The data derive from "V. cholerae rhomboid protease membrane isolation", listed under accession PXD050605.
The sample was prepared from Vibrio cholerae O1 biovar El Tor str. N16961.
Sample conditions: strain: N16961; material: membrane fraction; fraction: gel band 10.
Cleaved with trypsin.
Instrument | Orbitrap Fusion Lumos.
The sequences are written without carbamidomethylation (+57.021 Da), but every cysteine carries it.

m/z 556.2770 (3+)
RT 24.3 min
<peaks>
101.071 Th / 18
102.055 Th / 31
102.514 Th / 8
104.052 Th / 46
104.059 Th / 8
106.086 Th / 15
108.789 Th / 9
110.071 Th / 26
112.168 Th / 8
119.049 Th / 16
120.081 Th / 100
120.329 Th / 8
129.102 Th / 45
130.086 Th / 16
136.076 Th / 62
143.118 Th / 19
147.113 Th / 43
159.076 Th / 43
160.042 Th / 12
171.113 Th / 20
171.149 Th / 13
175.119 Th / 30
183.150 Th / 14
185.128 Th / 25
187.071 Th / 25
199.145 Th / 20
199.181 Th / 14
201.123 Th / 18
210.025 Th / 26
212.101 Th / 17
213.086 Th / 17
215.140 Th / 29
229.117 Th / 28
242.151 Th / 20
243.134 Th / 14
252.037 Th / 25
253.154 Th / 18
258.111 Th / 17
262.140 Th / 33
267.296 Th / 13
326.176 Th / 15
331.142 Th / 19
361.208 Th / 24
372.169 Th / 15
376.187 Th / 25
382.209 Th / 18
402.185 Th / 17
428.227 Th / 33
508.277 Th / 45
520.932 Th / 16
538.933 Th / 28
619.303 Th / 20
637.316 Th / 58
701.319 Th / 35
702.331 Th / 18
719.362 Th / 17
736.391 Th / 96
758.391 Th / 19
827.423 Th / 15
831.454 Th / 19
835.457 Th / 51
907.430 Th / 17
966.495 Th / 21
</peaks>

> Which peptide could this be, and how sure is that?
LQCAVEMVVEFVDK, probability 99%

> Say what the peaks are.
y1 147.11
y2 262.14
y3 361.21
y4 508.28
y5 637.32
y6 736.39
y7 835.46
y8 966.50
b2 242.15
b3 402.19
b6 701.32
y1-H2O 129.10
y1-NH3 130.09
y5-H2O 619.30
y6-NH3 719.36
internal-CAV 331.14
internal-VEF 376.19
Q immonium 101.07
E immonium 102.06
M immonium 104.05
F immonium 120.08

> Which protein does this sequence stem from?
ATP synthase subunit a (atpB, Q9KNG9), residues 72 to 85.

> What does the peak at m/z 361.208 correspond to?
The peak at m/z 361.208 is y3: the last 3 residues (VDK), charge 1+.

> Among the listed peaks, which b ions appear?
b2, b3 and b6.